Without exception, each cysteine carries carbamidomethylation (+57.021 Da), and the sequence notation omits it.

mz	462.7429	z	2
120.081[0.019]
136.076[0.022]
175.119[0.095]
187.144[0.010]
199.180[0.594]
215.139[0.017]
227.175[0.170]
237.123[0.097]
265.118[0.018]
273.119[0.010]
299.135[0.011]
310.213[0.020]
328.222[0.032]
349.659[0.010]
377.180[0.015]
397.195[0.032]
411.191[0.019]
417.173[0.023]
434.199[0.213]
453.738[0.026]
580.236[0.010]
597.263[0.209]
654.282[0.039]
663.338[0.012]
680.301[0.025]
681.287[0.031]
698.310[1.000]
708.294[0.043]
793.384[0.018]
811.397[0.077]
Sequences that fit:
* LITYGSDR (confidence 99%)
Mods: none | Theoretical neutral mass: 923.4712 Da | Precursor mass error: +0.0 ppm | Share of listed intensity explained: 95% | Bond coverage: 6 of 7 | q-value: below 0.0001 | Species: Homo sapiens | Measured neutral mass: 923.471 Da | Order not fixed by the main ion series: S6-D7
Fragment assignments:
120.081[0.019] = unknown
136.076[0.022] = immonium Y
175.119[0.095] = y1
187.144[0.010] = IT-CO internal
199.180[0.594] = a2
215.139[0.017] = IT internal
227.175[0.170] = b2
237.123[0.097] = TY-CO internal
265.118[0.018] = TY internal
273.119[0.010] = y2-NH3
299.135[0.011] = y5++
310.213[0.020] = b3-H2O
328.222[0.032] = b3
349.659[0.010] = y6++
377.180[0.015] = y3
397.195[0.032] = y7-H2O++
411.191[0.019] = unknown
417.173[0.023] = y4-NH3
434.199[0.213] = y4
453.738[0.026] = prec-H2O++
580.236[0.010] = y5-NH3
597.263[0.209] = y5
654.282[0.039] = unknown
663.338[0.012] = unknown
680.301[0.025] = y6-H2O
681.287[0.031] = y6-NH3
698.310[1.000] = y6
708.294[0.043] = unknown
793.384[0.018] = y7-H2O
811.397[0.077] = y7

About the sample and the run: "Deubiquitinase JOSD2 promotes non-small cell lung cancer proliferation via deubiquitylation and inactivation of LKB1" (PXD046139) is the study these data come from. The sample was obtained from Homo sapiens. Sample conditions: material: cell lysate affinity pull-down. Protease for the digest: trypsin. How were the spectra acquired? On Q Exactive Plus, using HCD.